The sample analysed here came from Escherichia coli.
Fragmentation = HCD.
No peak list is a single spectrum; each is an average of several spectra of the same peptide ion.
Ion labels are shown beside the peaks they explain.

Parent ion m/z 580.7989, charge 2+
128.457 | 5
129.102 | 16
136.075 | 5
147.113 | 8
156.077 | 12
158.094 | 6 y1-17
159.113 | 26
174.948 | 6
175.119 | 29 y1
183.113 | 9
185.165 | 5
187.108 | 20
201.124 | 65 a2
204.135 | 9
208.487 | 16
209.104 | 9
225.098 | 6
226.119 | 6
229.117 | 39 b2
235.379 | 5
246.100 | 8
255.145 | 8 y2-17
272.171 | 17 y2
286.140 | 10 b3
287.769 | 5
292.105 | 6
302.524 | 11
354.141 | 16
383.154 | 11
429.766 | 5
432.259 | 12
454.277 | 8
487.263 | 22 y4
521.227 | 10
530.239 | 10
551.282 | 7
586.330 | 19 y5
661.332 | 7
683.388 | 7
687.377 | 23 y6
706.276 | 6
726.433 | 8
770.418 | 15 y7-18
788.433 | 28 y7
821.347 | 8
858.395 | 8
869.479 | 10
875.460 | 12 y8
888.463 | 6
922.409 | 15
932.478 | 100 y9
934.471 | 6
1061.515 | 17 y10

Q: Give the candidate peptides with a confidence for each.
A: {"VEGSTTVNTPR": 0.99}